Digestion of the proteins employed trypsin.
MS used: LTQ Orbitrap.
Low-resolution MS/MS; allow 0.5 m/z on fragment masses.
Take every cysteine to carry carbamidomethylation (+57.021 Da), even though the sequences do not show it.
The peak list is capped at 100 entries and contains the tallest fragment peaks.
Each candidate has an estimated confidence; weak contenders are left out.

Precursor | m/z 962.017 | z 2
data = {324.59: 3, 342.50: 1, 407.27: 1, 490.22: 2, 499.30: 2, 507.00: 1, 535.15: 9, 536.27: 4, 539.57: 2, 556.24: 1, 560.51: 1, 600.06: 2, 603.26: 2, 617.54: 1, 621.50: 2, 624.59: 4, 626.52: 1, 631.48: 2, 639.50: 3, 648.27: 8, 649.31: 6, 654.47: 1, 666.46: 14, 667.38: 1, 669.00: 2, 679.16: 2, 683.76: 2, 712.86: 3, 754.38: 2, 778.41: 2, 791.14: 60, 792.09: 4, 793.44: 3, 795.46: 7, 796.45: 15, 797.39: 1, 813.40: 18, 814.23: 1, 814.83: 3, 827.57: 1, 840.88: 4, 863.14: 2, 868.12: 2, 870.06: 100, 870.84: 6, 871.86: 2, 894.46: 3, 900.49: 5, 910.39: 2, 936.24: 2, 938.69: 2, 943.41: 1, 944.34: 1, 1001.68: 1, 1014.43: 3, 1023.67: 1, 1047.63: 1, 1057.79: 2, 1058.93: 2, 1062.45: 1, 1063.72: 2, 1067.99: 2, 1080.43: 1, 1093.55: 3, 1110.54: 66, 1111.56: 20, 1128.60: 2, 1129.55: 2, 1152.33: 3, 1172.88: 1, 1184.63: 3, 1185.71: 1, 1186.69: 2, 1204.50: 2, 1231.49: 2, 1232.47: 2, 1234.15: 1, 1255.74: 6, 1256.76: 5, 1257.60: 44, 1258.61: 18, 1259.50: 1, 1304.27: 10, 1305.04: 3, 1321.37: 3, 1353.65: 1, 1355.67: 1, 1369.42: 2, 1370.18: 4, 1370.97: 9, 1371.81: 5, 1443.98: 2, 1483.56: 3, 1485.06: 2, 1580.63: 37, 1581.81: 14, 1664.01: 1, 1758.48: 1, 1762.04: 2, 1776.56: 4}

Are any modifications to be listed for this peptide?
None to report.

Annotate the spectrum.
* 535.15 = b5-H2O+
* 648.27 = b6-H2O+
* 666.46 = b6+
* 667.38 = b6+ isotope
* 791.14 = y13++
* 795.46 = b7-H2O+
* 796.45 = b7-NH3+
* 797.39 = b7-NH3+ isotope
* 813.40 = b7+
* 814.23 = b7+ isotope
* 900.49 = y7+
* 1093.55 = y9-NH3+
* 1110.54 = y9+
* 1111.56 = y9+ isotope
* 1257.60 = y10+
* 1258.61 = y10+ isotope
* 1370.97 = y11+
* 1371.81 = y11+ isotope
* 1580.63 = y13+
* 1581.81 = y13+ isotope

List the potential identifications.
ENVPLLFPIFESYLNK
Confidence: 99%

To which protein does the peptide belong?
HEAT repeat, putative (Q53K35), residues 1210 to 1225; number of other genes with the same peptide: 2.

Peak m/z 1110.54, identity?
That's y9+ at m/z 1110.54, in other words the last 9 residues (PIFESYLNK), charge 1+.